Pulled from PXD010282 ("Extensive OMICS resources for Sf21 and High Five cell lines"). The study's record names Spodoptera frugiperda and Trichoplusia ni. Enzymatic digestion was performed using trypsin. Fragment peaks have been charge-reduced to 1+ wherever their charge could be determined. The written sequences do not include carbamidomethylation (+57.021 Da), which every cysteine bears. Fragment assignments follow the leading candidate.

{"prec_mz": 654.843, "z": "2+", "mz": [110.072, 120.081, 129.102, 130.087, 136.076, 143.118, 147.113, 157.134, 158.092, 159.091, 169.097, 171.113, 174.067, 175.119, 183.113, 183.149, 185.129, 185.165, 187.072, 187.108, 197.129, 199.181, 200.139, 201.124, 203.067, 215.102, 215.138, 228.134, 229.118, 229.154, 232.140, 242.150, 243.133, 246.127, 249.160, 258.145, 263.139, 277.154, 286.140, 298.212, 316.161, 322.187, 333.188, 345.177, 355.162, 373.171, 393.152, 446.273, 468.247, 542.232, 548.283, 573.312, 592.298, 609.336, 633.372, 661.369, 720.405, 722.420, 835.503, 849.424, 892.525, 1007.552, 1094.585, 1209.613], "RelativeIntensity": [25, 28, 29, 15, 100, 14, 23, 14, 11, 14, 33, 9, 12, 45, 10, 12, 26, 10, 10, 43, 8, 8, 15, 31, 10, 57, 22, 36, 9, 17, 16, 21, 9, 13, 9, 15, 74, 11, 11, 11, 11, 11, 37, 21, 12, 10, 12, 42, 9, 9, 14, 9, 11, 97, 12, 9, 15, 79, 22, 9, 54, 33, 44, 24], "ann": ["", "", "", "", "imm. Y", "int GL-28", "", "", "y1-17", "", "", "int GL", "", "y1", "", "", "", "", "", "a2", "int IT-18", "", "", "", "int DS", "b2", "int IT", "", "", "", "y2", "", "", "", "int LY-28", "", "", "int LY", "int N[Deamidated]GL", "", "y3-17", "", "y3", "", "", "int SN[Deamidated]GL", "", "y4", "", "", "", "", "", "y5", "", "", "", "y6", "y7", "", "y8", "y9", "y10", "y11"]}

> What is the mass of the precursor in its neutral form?
M = (m/z − 1.00728) × 2 = 1307.671 Da.

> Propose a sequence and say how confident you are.
VDSN[Deamidated]GLLYITGR
Confidence in the match: confident, 99%

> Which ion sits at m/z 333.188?
m/z 333.188 represents y3, namely the last 3 residues (TGR), charge 1+.

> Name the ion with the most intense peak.
Assignment for m/z 136.076: imm. Y, i.e. the immonium ion of tyrosine.

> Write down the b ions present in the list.
b2.